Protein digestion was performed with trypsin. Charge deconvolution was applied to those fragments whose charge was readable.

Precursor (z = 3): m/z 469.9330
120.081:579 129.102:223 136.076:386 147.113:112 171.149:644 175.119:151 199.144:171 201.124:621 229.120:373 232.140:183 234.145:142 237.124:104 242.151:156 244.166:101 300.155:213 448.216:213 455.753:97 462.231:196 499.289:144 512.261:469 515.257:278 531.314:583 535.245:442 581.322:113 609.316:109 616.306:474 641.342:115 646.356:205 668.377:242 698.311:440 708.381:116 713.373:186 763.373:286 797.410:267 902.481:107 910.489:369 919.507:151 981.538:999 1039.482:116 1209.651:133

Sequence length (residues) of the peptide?
The peptide is 13 residues long.

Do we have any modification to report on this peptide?
No modifications to list.

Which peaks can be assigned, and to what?
147.113 -> y1 +K, 234.145 -> y2 +S, 531.314 -> y5 +PSI, 668.377 -> y6 +H, 797.410 -> y7 +E, 455.753 -> y8²⁺ +L, 981.538 -> y9 +A, 1209.651 -> y11 +DI, 199.144 -> b2 +VV, 129.102 -> y1-H2O, 646.356 -> y12-NH3²⁺, 171.149 -> a2, 300.155 -> int(DIA)

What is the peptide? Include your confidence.
VVDIALEHPSISK (high, 99%)

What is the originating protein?
Smad nuclear interacting protein 1 isoform X1 (LOC118276173, A0A9R0DEI8, Spodoptera frugiperda), residues 569 to 581; it is shared, with other genes numbering 2.

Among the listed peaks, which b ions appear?
b2.